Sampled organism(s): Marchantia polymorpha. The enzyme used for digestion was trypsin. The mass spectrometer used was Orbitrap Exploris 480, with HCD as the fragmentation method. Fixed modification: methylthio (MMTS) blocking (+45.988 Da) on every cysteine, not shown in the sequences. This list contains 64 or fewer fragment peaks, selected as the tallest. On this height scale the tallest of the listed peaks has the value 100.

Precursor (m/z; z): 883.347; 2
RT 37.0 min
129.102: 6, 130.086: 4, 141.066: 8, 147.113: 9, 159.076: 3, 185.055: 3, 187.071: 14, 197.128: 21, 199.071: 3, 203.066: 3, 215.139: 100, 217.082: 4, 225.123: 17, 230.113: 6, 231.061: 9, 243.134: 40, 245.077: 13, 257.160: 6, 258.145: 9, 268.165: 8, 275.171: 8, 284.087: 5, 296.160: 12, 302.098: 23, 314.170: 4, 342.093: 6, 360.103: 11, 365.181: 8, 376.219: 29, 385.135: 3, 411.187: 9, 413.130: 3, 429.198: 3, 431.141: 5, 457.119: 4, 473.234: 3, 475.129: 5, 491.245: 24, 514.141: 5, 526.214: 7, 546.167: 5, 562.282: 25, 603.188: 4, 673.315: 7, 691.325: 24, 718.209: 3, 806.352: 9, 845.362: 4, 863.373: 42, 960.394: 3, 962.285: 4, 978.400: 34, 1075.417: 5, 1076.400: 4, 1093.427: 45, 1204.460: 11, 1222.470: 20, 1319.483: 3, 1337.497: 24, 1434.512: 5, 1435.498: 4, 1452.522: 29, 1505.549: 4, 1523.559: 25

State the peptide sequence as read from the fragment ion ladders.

Precursor record: m/z 883.347 | charge 2+ | neutral mass 1764.679 Da.

Reading the y ions from the C-terminus, with water plus a proton (19.018) as the start:
y1 147.113: +128.095 = K
y2 275.171: +128.058 = Q
y3 376.219: +101.048 = T
y4 491.245: +115.026 = D
y5 562.282: +71.037 = A
y6 691.325: +129.043 = E
y7 806.352: +115.027 = D
y8 863.373: +57.021 = G
y9 978.400: +115.027 = D
y10 1093.427: +115.027 = D
y11 1222.470: +129.043 = E
y12 1337.497: +115.027 = D
y13 1452.522: +115.025 = D
y14 1523.559: +71.037 = A
Taking the last y ion from MH+ leaves 242.13 = perhaps E + L/I, or K + N (order unknown)

b series, N-terminal end first, starting from the mass of a proton (1.007):
b2 243.134: +242.127 = perhaps E + L/I, or K + N (order unknown)
b3 314.170: +71.036 = A
b4 429.198: +115.028 = D

These steps get as far as [242.127]ADDEDDGDEADTQK, leaving the gaps open.

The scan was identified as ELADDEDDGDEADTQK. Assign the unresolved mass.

- EL: calculated 242.127, observed 242.127
Peptide mass: 1764.681 Da (calculated).

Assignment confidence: high
Fragment matches:
a2	215.139
y10	1093.427
y8	863.373
b2	243.134
y9	978.400
y3	376.219
y13	1452.522
y14	1523.559
y5	562.282
y4	491.245
y6	691.325
y12	1337.497
internal-ADD	302.098
y11	1222.470
b2-H2O	225.123
internal-AD	187.071
internal-DE	245.077
b3-H2O	296.160
internal-DDE	360.103
y11-H2O	1204.460
y7	806.352
internal-DD	231.061
y1	147.113
y2-NH3	258.145
b4-H2O	411.187
y2	275.171
y6-H2O	673.315
b5-H2O	526.214
y1-H2O	129.102
internal-DDE-H2O	342.093
y2-H2O	257.160
internal-TQ	230.113
internal-ADDE	431.141
y10-H2O	1075.417
y13-H2O	1434.512
internal-DDED	475.129
y1-NH3	130.086
y10-NH3	1076.400
y8-H2O	845.362
internal-DT	217.082
y13-NH3	1435.498
b3	314.170
y14-H2O	1505.549
y4-H2O	473.234
y9-H2O	960.394
internal-AD-CO	159.076
internal-DT-H2O	199.071
y12-H2O	1319.483
b4	429.198
internal-DD-CO	203.066